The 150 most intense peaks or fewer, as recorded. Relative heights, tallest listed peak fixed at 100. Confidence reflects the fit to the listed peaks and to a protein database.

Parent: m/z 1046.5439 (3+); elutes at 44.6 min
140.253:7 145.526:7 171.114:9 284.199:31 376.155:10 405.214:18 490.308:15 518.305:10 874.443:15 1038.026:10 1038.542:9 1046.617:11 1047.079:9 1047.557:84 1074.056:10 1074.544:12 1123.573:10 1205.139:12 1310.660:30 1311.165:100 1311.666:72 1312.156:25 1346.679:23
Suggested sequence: GILYAPDYVANAGGLIQVADELQGYNKER 60%
Measured neutral mass: 3136.610 Da
What each peak is: y19²⁺ = 1038.026 | y24²⁺ = 1310.660 | b2 = 171.114 | b3 = 284.199 | b5 = 518.305 | a5 = 490.308 | int PDY = 376.155

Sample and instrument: The sample under study is from Acididesulfobacillus acetoxydans. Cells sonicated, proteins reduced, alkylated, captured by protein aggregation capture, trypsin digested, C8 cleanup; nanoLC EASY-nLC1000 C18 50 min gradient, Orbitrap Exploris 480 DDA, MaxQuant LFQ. The sample: strain: DSM 29876; material: cells; medium: anoxic basal medium with glycerol and yeast extract; time: mid-exponential phase; treatment: nitrate as electron acceptor (20 mM nitrate). Proteolysis was carried out with trypsin. Recorded with HCD fragmentation (instrument: Orbitrap Exploris 480).